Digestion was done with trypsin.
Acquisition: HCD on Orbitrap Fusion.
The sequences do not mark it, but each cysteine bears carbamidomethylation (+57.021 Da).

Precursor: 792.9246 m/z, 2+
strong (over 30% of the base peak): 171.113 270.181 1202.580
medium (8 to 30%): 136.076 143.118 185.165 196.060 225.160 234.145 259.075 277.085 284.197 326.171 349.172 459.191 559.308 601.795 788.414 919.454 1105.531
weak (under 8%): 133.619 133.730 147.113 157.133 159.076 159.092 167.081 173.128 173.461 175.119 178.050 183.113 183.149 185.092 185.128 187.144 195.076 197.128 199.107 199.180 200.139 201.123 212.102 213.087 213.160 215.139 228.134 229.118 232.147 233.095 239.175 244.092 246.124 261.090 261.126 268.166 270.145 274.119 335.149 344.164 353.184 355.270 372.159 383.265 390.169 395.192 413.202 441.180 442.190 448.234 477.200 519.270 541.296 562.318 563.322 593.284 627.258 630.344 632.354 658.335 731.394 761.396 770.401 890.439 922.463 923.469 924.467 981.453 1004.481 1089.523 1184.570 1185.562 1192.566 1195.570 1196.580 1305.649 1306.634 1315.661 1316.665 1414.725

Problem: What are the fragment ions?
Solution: 1202.580 [y10], 270.181 [b3], 171.113 [b2], 601.795 [y10++], 1105.531 [y9], 143.118 [a2], 284.197 [internal AVI], 355.270 [a4], 761.396 [y6], 1004.481 [y8], 1316.665 [y11 13C], 1315.661 [y11], 1185.562 [y10-NH3], 175.119 [y1], 383.265 [b4], 632.354 [y5], 519.270 [y4], 1184.570 [y10-H2O], 890.439 [y7], 335.149 [y2], 448.234 [y3], 658.335 [y11++], 442.190 [internal PTNE], 1414.725 [y12], 593.284 [y10-NH3++]

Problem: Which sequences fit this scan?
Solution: VAVIPTNEELAICR [99%]
Likely also present: EM[Oxidation]ISWMGTAPIDSK/2 at m/z 791.37, with 147.113 [y1], 234.145 [y2], 277.085 [b2], 349.172 [y3], 390.169 [b3], 477.200 [b4], 559.308 [y5], 630.344 [y6], 731.394 [y7], 788.414 [y8], 919.454 [y9], 1192.566 [y11], 1305.649 [y12]